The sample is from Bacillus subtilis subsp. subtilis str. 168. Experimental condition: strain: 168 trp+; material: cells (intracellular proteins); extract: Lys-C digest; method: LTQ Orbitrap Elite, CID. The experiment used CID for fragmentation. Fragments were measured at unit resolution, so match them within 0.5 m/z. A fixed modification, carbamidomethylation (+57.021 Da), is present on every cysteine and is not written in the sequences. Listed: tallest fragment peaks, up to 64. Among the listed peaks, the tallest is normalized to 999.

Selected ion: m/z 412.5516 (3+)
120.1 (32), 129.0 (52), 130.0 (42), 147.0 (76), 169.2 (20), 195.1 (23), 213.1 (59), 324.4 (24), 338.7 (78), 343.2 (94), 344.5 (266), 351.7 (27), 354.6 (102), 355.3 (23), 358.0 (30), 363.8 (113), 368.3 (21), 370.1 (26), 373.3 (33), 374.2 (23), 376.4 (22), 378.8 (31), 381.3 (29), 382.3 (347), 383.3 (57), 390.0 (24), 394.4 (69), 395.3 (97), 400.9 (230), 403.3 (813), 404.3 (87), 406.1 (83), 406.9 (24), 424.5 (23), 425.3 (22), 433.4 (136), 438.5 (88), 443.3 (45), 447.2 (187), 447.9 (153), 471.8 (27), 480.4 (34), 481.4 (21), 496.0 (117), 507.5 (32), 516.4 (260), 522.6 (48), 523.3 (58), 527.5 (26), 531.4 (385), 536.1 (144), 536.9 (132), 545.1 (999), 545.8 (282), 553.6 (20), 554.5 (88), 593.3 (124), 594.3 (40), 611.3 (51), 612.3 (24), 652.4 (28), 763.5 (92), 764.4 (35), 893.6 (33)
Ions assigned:
| m/z | ion |
|---|---|
| 545.1 | y10 2+ |
| 344.5 | y9 3+ |
| 516.4 | y9 2+ |
| 447.2 | b8 2+ |
| 447.9 | y8 2+ |
| 496.0 | b9 2+ |
| 343.2 | y3 |
| 147.0 | y1 |
| 893.6 | b8 |
| 378.8 | b7 2+ |
Peptide candidates:
1. FGHRGSNHPVK [secure]
Chemical formula: C54H82N20O14; Theoretical neutral mass: 1234.6319 Da; Precursor mass error: +0.8 ppm; Share of listed intensity explained: 32%; Bonds covered: 7 of 10; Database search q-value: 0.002; Protein match: Carbamoyl phosphate synthase pyrimidine-specific small chain (pyrAA, P25993); Position in protein: 265-275; Organism: Bacillus subtilis; Measured neutral mass: 1234.633 Da; Order not fixed by the main ion series: R4-N7